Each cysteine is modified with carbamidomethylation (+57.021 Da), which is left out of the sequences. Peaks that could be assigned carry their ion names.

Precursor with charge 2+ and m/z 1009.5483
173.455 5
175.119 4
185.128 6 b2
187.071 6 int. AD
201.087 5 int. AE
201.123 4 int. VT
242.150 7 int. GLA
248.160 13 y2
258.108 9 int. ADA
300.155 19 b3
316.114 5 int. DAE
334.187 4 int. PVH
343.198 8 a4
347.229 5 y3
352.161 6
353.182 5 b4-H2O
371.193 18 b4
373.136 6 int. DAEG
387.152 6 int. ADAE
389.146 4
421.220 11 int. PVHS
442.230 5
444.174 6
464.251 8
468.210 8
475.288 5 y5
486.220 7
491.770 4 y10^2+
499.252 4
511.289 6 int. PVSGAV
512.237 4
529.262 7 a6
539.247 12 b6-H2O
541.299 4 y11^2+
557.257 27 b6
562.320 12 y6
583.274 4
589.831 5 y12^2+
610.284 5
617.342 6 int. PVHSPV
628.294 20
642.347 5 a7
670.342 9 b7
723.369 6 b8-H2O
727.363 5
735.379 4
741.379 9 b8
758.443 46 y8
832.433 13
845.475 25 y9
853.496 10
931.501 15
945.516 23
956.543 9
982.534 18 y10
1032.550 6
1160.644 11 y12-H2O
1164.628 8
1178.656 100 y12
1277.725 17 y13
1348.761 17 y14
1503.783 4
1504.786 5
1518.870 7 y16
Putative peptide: IADAEGLAVPVHSPVSGAVTK
Posterior probability: 99%
Calculated monoisotopic mass: 2017.0844 Da; Backbone bonds with an ion: 16 of 20; From protein: Ion-translocating oxidoreductase complex subunit C (rnfC, D5RF80); Species: Fusobacterium nucleatum; Stretches of unproven order: I1-A2, P14-V15, G17-A18, T20-K21

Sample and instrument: The material is from Fusobacterium nucleatum subsp. nucleatum ATCC 23726. Digestion of the proteins employed trypsin. Tandem mass spectra were obtained on Orbitrap Fusion by means of HCD fragmentation.